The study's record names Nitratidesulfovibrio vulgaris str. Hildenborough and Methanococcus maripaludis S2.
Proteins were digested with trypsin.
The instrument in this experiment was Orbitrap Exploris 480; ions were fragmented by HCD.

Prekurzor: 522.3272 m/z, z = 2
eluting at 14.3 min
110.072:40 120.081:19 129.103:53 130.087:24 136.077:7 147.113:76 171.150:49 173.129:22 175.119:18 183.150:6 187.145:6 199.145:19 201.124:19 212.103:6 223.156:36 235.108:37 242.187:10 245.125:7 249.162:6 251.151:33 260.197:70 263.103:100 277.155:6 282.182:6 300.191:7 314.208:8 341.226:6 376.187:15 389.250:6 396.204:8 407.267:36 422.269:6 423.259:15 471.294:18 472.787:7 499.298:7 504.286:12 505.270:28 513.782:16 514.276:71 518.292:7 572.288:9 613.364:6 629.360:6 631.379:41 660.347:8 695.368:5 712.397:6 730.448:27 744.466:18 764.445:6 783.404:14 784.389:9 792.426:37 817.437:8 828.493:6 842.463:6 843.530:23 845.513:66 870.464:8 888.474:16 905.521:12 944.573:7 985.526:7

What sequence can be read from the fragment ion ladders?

With m/z 522.3272 and charge 2+, the precursor has a neutral mass of 1042.640 Da.

Take water plus a proton (19.018) as the start and read the y series from the C-terminus:
y1 147.113: +128.095 = K
y3 389.250: +242.137 = a gap consistent with E + L/I, or K + N
y4 518.292: +129.042 = E
y5 631.379: +113.087 = L/I
y6 744.466: +113.087 = L/I
y7 845.513: +101.047 = T
y8 944.573: +99.060 = V
Mass difference, last y ion to MH+: 99.07 = V

With a proton (1.007) as the starting point, the b ladder from the N-terminus reads:
b2 199.145: +198.138 = a mass that would fit V + V
b3 300.191: +101.046 = T

Result: VVTLLE[242.137]K, incomplete where a mass is shown. Read L as L or I.

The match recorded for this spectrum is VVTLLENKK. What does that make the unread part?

NK weighs 242.138, for the gap of 242.137.
The whole peptide comes to 1042.639 Da, against 1042.640 measured.

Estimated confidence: very strong
What each peak is: 147.113 y1 | 845.513 y7 | 129.103 y1-H2O | 171.150 a2 | 631.379 y5 | 130.087 y1-NH3 | 199.145 b2 | 744.466 y6 | 423.259 y7²⁺ | 314.208 internal VTL | 518.292 y4 | 944.573 y8 | 472.787 y8²⁺ | 300.191 b3 | 613.364 y5-H2O | 828.493 y7-NH3 | 389.250 y3 | 282.182 b3-H2O